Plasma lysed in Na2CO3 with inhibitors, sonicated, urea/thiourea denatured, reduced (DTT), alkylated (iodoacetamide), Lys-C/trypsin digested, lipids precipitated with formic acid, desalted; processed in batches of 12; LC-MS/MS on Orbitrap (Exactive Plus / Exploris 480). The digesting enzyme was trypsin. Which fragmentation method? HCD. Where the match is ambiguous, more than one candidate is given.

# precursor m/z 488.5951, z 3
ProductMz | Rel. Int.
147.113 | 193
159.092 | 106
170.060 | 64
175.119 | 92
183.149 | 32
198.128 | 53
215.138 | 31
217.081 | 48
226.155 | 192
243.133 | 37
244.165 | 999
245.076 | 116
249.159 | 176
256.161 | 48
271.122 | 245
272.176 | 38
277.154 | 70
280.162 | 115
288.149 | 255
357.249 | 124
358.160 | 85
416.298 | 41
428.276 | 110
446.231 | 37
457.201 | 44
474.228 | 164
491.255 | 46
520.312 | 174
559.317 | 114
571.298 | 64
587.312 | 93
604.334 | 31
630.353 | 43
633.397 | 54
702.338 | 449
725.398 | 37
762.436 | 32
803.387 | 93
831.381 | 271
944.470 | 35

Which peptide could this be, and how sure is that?
MRWIDELYLPK, probability 99%

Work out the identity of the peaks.
147.113 y1
159.092 imm W
215.138 internal EL-CO
217.081 internal DE-CO
226.155 y2-H2O
243.133 internal EL
244.165 y2
245.076 internal DE
249.159 internal LY-CO
271.122 b2-NH3
277.154 internal LY
288.149 b2
357.249 y3
358.160 internal IDE
446.231 a3
457.201 b3-NH3
474.228 b3
520.312 y4
559.317 a4
571.298 internal RWID
587.312 b4
633.397 y5
702.338 b5
762.436 y6
803.387 a6
831.381 b6
944.470 b7

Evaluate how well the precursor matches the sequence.
The expected m/z is 488.5954, making the error -0.5 ppm.